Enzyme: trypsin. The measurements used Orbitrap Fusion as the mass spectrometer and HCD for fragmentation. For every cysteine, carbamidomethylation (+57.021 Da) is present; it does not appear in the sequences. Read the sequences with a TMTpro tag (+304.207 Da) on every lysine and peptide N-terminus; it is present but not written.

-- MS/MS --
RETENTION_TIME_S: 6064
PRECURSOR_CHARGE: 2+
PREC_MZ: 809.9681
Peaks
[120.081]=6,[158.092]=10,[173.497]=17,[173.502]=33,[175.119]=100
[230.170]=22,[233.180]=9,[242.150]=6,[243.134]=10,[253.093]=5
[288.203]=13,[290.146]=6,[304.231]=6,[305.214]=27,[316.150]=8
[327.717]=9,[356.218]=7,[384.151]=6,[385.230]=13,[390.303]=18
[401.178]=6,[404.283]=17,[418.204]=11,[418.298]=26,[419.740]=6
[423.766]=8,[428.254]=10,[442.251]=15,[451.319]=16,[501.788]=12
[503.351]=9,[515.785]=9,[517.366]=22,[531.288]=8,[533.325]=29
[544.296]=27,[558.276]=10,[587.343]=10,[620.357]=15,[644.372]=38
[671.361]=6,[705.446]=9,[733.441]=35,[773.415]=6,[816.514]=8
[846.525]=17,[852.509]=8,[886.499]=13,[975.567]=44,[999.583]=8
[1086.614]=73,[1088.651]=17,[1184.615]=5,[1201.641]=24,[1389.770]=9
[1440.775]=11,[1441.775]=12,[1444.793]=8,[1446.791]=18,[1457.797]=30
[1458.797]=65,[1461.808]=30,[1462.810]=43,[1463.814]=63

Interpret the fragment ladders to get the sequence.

The precursor is at m/z 809.9681, its charge is 2+, and its neutral mass is 1617.922 Da.

Start at 19.018 (water plus a proton) and follow the y series from the C-terminus:
y1 175.119: +156.101 = R
y2 290.146: +115.027 = D
y3 418.204: +128.058 = Q
y4 531.288: +113.084 = L/I
y5 644.372: +113.084 = L/I
y6 773.415: +129.043 = E
y7 886.499: +113.084 = L/I
y8 999.583: +113.084 = L/I
y9 1086.614: +87.031 = S
y10 1201.641: +115.027 = D
From the last y ion up to MH+: 417.29 = L/I with the terminal +304.21

Stepping through the b ions from the N-terminus, beginning from a proton (1.007):
b1 418.298: +417.291 = L/I with the terminal +304.21
b2 533.325: +115.027 = D
b3 620.357: +87.032 = S
b4 733.441: +113.084 = L/I
b5 846.525: +113.084 = L/I
b6 975.567: +129.042 = E
b7 1088.651: +113.084 = L/I

This spectrum was matched to IDSLLELLQDR, which has a computed mass of 1617.926 Da. These steps cannot tell L from I.

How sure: almost certain, 99%
Fragment annotation:
- y1-NH3, 158.092
- y1, 175.119
- int. LQ, 242.150
- int. LE, 243.134
- y2, 290.146
- intact tag, 305.214
- int. DSL, 316.150
- int. LLE, 356.218
- a1, 390.303
- y3-NH3, 401.178
- y3, 418.204
- b1, 418.298
- y4, 531.288
- b2, 533.325
- b3, 620.357
- y5, 644.372
- a4, 705.446
- b4, 733.441
- y6, 773.415
- b5, 846.525
- y7, 886.499
- b6, 975.567
- y8, 999.583
- y9, 1086.614
- b7, 1088.651
- y10-NH3, 1184.615
- y10, 1201.641